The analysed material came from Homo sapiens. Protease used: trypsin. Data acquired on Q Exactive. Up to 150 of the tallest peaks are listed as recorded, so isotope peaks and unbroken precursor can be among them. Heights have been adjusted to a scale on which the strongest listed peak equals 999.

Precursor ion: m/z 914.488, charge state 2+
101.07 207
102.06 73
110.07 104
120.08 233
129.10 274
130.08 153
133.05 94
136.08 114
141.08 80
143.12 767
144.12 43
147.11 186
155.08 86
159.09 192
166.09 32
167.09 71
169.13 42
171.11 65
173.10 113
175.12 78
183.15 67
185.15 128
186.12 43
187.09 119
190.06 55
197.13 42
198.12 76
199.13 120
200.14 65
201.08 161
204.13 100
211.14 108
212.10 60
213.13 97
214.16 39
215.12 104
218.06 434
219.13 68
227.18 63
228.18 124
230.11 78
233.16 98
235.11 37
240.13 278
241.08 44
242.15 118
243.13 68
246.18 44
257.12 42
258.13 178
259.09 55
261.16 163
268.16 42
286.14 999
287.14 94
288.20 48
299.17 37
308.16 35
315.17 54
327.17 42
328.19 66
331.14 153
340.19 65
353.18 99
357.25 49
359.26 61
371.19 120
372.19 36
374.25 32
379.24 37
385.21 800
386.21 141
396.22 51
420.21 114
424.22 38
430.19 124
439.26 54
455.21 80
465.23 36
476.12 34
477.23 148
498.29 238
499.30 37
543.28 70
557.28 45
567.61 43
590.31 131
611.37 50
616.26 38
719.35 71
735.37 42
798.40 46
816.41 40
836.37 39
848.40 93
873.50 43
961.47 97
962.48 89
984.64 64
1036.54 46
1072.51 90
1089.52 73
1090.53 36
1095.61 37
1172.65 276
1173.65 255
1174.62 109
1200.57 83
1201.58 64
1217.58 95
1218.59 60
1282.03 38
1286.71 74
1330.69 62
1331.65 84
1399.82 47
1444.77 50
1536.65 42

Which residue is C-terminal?
Lysine, written K.

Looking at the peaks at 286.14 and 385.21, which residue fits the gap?
Gap: 99.07 | Match: valine (V) | Residue mass: 99.07

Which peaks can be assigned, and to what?
147.11 [y1+ +K] | 204.13 [y2+ +G] | 420.21 [y4+ +SE] | 477.23 [y5+ +G] | 590.31 [y6+ +L] | 719.35 [y7+ +E] | 848.40 [y8+ +E] | 961.47 [y9+ +I] | 1089.52 [y10+ +Q] | 1217.58 [y11+ +Q] | 1330.69 [y12+ +L] | 171.11 [b1+ +[+57.0215]-I] | 286.14 [b2+ +D] | 385.21 [b3+ +V] | 498.29 [b4+ +L] | 611.37 [b5+ +L] | 186.12 [y2-H2O+] | 315.17 [y3-H2O+] | 1072.51 [y10-NH3+] | 1200.57 [y11-NH3+] | 143.12 [a1+] | 328.19 [int(DVL)] | 353.18 [int(QIE-H2O)] | 371.19 [int(QIE)] | 101.07 [imm Q] | 102.06 [imm E] | 144.12 [a1+ 13C] | 287.14 [b2+ 13C] | 386.21 [b3+ 13C] | 499.30 [b4+ 13C] | 962.48 [y9+ 13C] | 1090.53 [y10+ 13C] | 1201.58 [y11-NH3+ 13C] | 1218.59 [y11+ 13C]

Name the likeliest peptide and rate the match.
[+57.0215]-IDVLLQQIEELGSEGK
Confidence in the match: 90%
Other contenders: none